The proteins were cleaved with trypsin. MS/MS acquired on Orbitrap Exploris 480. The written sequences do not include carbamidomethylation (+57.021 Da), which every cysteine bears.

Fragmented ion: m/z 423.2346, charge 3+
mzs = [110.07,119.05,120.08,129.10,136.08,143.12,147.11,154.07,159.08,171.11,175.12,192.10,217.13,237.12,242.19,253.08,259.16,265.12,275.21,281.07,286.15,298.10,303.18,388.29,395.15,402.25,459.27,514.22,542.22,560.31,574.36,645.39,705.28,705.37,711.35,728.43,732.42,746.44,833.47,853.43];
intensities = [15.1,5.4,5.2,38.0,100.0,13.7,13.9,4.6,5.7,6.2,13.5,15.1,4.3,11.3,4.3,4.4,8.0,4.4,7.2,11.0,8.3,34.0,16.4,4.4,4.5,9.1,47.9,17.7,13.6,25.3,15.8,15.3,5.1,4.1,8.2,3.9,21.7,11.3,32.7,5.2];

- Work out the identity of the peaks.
  147.11 → y1
275.21 → y2
388.29 → y3
574.36 → y5
645.39 → y6
732.42 → y7
833.47 → y8
265.12 → b2
129.10 → y1-H2O
237.12 → a2
136.08 → imm(Y)

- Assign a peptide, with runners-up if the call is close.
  {"YTGLTSAGELKK": 0.99}
Another precursor seems to contribute: CHPFYTGVQR/3 at m/z 422.20, with y1 175.12, b2 298.10, y2 303.18, b3 395.15, y3 402.25, y4 459.27, b4 542.22, y5 560.31, b5 705.28